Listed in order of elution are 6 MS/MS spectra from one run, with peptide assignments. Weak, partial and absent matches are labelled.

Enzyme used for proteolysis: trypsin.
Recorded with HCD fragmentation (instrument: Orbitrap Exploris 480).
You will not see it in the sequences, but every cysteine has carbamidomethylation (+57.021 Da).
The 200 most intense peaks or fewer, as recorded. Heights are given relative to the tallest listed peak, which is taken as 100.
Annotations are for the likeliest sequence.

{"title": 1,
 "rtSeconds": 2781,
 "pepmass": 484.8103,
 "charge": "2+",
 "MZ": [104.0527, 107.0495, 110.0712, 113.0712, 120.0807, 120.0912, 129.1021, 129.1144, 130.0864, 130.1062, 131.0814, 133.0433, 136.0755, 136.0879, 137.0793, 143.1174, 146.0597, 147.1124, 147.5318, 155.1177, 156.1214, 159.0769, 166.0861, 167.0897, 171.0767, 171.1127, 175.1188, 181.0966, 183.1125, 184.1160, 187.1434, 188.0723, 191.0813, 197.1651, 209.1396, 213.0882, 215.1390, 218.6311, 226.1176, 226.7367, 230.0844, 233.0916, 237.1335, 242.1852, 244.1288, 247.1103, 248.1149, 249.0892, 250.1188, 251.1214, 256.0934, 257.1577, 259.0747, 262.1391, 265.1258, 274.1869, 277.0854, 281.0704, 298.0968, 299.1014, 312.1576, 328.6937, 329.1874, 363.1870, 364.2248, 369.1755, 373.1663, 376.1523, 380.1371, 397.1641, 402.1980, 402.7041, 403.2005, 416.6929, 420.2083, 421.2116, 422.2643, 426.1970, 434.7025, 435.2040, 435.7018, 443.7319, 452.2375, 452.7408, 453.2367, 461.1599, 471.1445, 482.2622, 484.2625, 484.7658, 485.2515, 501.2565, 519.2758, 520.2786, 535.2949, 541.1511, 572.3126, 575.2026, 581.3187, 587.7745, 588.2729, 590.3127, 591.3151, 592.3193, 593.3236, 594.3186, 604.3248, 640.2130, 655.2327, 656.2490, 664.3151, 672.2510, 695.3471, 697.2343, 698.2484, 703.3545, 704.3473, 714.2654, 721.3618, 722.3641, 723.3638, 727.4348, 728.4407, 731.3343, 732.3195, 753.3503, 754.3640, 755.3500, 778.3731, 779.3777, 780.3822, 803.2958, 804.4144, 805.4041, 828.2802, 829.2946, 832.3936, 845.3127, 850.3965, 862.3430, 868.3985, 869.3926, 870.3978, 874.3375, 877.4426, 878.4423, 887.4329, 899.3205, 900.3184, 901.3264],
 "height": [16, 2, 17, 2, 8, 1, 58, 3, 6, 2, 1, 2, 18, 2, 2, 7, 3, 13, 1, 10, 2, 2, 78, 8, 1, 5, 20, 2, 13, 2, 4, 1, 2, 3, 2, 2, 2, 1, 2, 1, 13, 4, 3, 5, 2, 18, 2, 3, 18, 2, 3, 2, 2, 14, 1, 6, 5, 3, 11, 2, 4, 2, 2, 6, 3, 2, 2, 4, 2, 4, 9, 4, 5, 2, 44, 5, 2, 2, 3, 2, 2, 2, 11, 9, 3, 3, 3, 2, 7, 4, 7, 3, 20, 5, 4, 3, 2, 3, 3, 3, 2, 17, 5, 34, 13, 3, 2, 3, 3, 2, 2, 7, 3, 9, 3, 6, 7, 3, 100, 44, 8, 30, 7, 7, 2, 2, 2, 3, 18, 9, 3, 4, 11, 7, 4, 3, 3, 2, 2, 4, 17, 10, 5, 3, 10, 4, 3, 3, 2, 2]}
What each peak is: -
Top hit: no reliable match
Neutral mass: 967.606 Da
Some peaks fit a peptide that may have been co-isolated: NYCHVGMAVGTDK [z=3] - y_1 147.1124, y_2 262.1391, y_3 363.1870, y_4 420.2083, y_5 519.2758, b_4 575.2026, y_6 590.3127, y_8 778.3731, y_9 877.4426

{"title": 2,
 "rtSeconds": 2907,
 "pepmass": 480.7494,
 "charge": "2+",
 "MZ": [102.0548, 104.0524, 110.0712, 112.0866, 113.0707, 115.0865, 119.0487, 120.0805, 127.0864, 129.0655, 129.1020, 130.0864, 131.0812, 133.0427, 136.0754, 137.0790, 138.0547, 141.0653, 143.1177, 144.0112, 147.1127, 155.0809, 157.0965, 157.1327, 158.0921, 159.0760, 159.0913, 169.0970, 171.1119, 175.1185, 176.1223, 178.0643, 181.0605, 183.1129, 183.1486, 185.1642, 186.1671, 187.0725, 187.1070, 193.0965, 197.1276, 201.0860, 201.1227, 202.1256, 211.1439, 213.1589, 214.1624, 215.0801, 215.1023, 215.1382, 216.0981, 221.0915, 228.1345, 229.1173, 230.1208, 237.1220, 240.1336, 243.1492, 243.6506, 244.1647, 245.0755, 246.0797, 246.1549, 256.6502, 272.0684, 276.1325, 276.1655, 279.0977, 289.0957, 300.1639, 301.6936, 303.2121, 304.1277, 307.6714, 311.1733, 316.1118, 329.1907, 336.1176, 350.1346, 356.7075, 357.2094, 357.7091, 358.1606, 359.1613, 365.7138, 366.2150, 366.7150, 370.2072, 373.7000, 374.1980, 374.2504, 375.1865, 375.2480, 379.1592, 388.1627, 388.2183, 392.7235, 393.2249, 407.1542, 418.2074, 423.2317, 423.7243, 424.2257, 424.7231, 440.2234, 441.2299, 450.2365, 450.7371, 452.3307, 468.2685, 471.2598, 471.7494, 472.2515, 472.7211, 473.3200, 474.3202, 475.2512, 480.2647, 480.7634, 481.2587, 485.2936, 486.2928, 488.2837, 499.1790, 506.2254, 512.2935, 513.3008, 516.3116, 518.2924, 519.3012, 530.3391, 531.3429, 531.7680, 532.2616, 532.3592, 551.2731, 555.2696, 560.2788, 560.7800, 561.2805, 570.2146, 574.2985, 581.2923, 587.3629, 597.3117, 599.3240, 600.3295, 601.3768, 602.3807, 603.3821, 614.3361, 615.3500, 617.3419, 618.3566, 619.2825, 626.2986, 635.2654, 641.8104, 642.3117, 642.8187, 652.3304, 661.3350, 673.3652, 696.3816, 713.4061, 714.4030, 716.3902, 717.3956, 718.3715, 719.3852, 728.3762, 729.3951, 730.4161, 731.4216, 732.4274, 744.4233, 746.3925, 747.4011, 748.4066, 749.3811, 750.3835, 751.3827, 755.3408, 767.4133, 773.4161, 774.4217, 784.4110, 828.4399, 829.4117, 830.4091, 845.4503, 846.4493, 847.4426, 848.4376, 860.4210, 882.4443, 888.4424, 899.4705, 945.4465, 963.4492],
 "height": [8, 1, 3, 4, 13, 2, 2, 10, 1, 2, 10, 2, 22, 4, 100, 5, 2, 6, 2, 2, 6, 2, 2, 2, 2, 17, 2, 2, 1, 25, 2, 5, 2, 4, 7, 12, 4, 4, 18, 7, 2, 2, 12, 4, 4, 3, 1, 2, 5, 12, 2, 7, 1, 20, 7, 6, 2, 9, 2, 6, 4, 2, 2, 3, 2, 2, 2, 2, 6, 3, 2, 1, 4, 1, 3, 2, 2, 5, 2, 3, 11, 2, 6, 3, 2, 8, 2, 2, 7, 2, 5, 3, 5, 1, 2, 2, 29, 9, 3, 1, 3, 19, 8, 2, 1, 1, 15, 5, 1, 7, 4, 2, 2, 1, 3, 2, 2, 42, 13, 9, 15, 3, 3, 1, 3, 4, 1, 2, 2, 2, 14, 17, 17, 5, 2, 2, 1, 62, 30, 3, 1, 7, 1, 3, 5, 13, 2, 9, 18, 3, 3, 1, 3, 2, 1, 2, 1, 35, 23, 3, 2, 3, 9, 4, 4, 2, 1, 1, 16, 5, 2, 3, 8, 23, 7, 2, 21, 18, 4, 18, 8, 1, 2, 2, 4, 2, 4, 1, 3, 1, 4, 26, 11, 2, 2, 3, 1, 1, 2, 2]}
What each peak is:
y_1 +R	175.1185
y_2 +T	276.1655
y_4 +HV	512.2935
y_4^2	256.6502
y_5 +S	599.3240
y_5^2	300.1639
y_6 +F	746.3925
y_6^2	373.7000
y_7^2 +V	423.2317
b_2 +DV	215.1023
y_1-NH3	158.0921
y_6-H2O	728.3762
y_7-NH3	828.4399
a_2	187.1070
Imm-H	110.0712
Imm-R-NH3	112.0866
Imm-F	120.0805
y_1+i	176.1223
y_6^2+i	374.1980
y_4+i	513.3008
y_5+i	600.3295
y_6+i	747.4011
y_6+2i	748.4066
Top hit: DVFSHVTR
Match confidence: likely
Neutral mass: 959.484 Da
Probably mixed in: CQVWGSPK [z=2] - y_1 147.1127, y_2 244.1647, b_2 289.0957, b_3 388.1627, y_4 388.2183, y_5 574.2985, y_6 673.3652

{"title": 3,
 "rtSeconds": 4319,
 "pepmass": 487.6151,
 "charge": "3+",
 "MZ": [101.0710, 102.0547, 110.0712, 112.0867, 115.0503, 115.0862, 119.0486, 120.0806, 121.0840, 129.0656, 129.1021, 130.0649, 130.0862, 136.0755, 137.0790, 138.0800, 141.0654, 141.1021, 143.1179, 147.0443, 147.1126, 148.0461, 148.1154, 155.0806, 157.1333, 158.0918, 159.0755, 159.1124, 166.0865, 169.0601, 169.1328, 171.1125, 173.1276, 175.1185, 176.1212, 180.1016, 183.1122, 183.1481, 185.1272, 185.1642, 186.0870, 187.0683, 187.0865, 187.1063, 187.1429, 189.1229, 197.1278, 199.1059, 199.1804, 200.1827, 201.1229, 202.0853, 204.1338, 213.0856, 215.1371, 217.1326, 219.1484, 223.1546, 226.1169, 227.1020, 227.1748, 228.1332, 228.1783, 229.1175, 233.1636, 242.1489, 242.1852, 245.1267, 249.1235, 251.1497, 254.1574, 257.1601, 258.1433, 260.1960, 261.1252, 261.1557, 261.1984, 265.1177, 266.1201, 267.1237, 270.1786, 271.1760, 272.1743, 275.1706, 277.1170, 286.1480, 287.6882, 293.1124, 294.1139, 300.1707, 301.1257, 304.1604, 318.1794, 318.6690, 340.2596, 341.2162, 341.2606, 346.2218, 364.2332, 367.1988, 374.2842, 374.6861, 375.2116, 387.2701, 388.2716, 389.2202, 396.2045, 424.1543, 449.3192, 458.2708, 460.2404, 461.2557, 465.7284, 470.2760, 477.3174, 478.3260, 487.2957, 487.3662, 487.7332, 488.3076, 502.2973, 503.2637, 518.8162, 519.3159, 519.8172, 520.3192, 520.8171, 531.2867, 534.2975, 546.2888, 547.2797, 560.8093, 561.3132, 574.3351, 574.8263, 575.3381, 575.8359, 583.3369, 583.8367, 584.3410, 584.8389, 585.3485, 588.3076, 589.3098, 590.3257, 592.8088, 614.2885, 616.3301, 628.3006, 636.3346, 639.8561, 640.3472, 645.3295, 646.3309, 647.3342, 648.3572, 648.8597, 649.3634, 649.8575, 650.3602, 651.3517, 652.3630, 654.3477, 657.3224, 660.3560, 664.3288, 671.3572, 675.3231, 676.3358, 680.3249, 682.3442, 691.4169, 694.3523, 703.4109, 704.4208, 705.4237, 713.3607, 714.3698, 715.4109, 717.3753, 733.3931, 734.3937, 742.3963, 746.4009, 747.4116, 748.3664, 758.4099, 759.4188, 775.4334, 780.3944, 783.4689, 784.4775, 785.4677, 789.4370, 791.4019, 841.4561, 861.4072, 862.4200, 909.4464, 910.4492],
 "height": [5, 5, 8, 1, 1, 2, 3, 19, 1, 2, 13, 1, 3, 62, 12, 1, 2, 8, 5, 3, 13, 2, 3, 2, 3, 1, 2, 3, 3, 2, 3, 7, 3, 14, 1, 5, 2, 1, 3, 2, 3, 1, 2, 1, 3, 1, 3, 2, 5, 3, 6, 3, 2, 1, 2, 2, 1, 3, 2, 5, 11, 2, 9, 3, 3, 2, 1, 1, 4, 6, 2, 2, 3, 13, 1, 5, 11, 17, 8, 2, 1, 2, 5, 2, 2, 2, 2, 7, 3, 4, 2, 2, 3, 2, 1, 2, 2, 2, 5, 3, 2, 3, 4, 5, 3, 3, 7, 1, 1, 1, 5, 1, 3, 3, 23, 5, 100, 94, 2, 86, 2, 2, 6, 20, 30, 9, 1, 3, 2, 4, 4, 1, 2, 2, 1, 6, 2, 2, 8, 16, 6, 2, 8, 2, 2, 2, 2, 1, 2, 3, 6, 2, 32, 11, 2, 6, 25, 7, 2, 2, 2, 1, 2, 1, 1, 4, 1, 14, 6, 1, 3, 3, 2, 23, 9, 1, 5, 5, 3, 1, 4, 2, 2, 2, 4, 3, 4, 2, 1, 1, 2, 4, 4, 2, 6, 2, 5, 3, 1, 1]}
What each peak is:
y_1 +K	147.1126
y_2 +Q	275.1706
y_5 +AGQ	531.2867
y_6 +G	588.3076
y_7 +G	645.3295
y_8 +I	758.4099
b_2 +HI	251.1497
b_3 +L	364.2332
b_4 +L	477.3174
b_5^2 +P	287.6882
b_6 +E	703.4109
y_1-H2O	129.1021
y_1-NH3	130.0862
y_2-H2O	257.1601
y_2-NH3	258.1433
y_6-NH3^2	286.1480
y_7-NH3	628.3006
b_3-H2O	346.2218
b_13-H2O^2	648.8597
a_2	223.1546
a_4	449.3192
internal GGA	186.0870
internal IGG	228.1332
internal ILL	340.2596
Imm-Q	101.0710
Imm-E	102.0547
Imm-H	110.0712
y_1+i	148.1154
y_6+i	589.3098
y_7+i	646.3309
y_7+2i	647.3342
b_13-H2O^2+i	649.3634
b_6+i	704.4208
b_6+2i	705.4237
y_8+i	759.4188
Top hit: HILLPEIGGAGQQK
Match confidence: very likely
Molecular formula: C65H109N19O19; Neutral mass: 1459.823 Da; Order not fixed by the main ion series: H1-I2, A10-Q12

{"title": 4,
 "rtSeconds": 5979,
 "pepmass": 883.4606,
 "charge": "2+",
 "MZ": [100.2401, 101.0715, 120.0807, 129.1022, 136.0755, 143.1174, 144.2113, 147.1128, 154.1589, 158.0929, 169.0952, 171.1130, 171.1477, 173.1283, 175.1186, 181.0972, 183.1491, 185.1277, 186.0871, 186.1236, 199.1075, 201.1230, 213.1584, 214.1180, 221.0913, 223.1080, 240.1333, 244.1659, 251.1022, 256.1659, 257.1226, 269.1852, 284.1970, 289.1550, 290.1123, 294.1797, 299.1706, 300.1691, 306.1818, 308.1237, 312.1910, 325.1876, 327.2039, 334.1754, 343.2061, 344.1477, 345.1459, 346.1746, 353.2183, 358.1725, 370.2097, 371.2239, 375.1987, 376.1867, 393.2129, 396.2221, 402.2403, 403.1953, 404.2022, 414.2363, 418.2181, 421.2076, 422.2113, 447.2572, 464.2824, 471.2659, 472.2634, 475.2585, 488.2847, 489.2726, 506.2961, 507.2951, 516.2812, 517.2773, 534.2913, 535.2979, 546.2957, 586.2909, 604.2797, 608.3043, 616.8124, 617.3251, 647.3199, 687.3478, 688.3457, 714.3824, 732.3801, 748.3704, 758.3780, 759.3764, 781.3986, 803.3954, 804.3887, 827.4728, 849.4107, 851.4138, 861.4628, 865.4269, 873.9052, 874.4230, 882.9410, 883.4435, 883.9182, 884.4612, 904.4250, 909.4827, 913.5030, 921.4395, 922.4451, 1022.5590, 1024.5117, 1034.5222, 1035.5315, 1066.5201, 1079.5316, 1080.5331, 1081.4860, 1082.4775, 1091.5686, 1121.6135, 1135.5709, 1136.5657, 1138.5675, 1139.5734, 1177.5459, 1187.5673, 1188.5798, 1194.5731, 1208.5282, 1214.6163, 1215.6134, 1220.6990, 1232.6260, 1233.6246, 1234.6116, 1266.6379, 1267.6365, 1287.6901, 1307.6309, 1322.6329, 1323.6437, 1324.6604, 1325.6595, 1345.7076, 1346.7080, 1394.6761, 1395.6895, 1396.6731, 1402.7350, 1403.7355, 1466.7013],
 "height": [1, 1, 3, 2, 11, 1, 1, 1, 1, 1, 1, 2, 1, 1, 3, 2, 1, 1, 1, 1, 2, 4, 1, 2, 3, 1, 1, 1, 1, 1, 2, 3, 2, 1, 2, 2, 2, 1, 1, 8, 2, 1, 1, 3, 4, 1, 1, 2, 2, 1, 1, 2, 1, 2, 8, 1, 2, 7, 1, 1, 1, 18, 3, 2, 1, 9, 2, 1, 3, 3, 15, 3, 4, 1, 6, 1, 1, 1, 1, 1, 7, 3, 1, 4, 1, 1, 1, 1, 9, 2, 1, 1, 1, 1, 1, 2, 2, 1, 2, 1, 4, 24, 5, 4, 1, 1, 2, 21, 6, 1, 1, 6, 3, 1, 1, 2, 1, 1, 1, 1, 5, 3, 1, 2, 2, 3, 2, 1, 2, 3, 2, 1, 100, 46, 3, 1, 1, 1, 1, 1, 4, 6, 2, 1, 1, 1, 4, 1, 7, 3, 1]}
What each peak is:
y_1 +R	175.1186
y_3 +PA	343.2061
y_4 +Q	471.2659
y_5 +D	586.2909
y_7 +AT	758.3780
y_8 +Y	921.4395
y_9 +I	1034.5222
y_10 +T	1135.5709
y_11 +P	1232.6260
y_11^2	616.8124
y_12 +L	1345.7076
y_13 +G	1402.7350
b_2 +LS	201.1230
b_4 +YG	421.2076
b_5 +L	534.2913
y_1-NH3	158.0929
y_11-H2O	1214.6163
y_11-NH3^2	608.3043
b_3-H2O	346.1746
b_4-H2O	403.1953
b_5-H2O	516.2812
b_7-H2O	714.3824
a_2	173.1283
a_4	393.2129
a_5	506.2961
internal GL-CO	143.1174
internal PA	169.0952
internal GL	171.1130
internal PT-H2O	181.0972
internal PT	199.1075
internal YG	221.0913
internal SY-CO	223.1080
internal SY	251.1022
internal SYG-H2O	290.1123
internal LPT-H2O	294.1797
internal SYG	308.1237
internal LPT	312.1910
internal YGL	334.1754
Imm-Q	101.0715
Imm-Y	136.0755
b_4-H2O+i	404.2022
b_4+i	422.2113
a_5+i	507.2951
b_5+i	535.2979
y_7+i	759.3764
y_8+i	922.4451
y_9+i	1035.5315
y_10+i	1136.5657
y_11-H2O+i	1215.6134
y_11+i	1233.6246
y_12+i	1346.7080
y_13+i	1403.7355
Top hit: LSYGLPTIYATDQPAR
Match confidence: near certain
Molecular formula: C80H124N20O25; Neutral mass: 1764.907 Da; Order not fixed by the main ion series: L1-S2, A10-T11, P14-A15
Probably mixed in: ELDRQPAVLVVNQPTWGVDAGAASR [z=3] - y_9 803.3954, b_8 909.4827, b_9 1022.5590, b_11 1220.6990

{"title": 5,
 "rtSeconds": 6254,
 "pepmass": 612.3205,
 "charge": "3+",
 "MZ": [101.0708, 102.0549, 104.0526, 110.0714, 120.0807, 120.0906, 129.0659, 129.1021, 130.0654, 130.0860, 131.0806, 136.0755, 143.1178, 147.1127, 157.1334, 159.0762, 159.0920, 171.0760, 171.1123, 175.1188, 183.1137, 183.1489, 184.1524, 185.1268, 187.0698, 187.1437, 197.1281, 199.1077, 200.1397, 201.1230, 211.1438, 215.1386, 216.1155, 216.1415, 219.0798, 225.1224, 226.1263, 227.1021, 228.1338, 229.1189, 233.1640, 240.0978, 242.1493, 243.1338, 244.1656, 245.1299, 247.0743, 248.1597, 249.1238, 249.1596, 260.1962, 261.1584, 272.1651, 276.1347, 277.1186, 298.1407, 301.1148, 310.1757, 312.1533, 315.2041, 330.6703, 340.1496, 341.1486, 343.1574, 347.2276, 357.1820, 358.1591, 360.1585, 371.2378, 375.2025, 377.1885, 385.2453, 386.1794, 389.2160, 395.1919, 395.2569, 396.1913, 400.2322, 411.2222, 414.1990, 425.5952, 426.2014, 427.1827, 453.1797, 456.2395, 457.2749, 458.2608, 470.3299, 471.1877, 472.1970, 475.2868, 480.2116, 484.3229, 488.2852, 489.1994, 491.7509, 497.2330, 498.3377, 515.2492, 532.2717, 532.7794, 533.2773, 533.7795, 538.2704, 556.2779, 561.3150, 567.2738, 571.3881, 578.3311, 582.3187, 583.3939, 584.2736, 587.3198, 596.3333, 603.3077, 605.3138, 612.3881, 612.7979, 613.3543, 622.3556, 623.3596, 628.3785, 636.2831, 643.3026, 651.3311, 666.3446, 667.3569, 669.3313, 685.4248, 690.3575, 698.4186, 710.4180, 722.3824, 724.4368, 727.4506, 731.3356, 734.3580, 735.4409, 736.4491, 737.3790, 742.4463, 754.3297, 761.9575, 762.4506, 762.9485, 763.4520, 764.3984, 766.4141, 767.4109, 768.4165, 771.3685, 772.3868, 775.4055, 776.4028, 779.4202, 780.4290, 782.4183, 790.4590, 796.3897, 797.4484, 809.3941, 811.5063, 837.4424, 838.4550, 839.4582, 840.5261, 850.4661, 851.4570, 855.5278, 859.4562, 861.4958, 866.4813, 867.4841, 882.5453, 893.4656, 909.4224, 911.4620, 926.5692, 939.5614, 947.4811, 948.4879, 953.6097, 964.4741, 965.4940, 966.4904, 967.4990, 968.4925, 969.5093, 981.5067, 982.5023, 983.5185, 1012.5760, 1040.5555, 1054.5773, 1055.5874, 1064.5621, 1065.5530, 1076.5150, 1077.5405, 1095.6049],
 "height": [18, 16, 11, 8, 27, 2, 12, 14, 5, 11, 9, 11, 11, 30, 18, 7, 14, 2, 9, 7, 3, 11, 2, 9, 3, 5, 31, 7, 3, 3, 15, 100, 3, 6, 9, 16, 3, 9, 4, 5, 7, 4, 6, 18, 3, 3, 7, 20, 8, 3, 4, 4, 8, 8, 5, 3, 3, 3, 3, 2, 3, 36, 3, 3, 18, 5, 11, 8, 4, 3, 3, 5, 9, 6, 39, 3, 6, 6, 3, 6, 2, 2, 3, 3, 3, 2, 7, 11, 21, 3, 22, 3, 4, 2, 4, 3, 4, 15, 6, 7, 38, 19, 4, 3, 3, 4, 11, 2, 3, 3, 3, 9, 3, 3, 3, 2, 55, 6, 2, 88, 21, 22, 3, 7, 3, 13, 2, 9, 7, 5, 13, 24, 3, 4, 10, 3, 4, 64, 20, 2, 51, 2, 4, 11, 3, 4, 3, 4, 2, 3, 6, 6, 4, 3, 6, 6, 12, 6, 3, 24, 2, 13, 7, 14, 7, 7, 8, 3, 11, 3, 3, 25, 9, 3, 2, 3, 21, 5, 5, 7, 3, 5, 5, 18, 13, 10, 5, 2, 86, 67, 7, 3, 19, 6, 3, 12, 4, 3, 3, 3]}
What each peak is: -
Top hit: unknown
Neutral mass: 1833.940 Da
Some peaks fit a peptide that may have been co-isolated: TFHPSVLEAIGNTPLIK [z=3] - y_1 147.1127, b_2 249.1238, y_2 260.1962, b_3 386.1794, b_6 669.3313, y_6 685.4248, y_7 742.4463, b_7 782.4183, y_8 855.5278, b_8 911.4620, y_9 926.5692, b_9 982.5023

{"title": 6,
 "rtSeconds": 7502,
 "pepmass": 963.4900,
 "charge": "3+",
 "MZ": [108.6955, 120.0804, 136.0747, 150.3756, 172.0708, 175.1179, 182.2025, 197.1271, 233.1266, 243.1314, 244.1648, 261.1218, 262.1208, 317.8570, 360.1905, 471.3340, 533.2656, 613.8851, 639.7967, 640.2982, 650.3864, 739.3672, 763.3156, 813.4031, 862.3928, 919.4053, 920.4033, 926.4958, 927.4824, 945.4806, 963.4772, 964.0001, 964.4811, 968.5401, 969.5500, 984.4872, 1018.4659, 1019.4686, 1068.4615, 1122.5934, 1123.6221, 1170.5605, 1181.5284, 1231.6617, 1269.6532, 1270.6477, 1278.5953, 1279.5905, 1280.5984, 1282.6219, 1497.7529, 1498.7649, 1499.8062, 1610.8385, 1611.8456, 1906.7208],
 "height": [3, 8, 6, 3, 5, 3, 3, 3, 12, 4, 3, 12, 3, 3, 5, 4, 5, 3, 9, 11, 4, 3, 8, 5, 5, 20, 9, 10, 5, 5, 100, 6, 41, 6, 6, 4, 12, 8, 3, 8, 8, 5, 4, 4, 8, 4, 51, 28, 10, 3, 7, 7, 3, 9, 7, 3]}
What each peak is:
y_1 +R	175.1179
y_5	533.2656
y_7 +DD	763.3156
y_8 +V	862.3928
y_9 +G	919.4053
y_10 +V	1018.4659
y_11 +Y	1181.5284
y_12 +P	1278.5953
y_12^2	639.7967
b_7	650.3864
b_9 +FE	926.4958
b_11 +PV	1122.5934
b_15	1497.7529
b_16 +I	1610.8385
y_25-NH3^2	1282.6219
p^3	963.4772
internal NG	172.0708
internal PV	197.1271
internal PY-CO	233.1266
internal PY	261.1218
internal PYV	360.1905
Imm-F	120.0804
Imm-Y	136.0747
y_12^2+i	640.2982
y_9+i	920.4033
y_10+i	1019.4686
y_12+i	1279.5905
y_12+2i	1280.5984
b_15+i	1498.7649
b_16+i	1611.8456
Top hit: LPPSVGVFEPVFNGGIPYVGVDDTEGAR
Match confidence: very likely
Molecular formula: C132H198N32O41; Neutral mass: 2887.448 Da; Order not fixed by the main ion series: L1-V7, F8-E9, P10-V11, F12-G15, T24-A27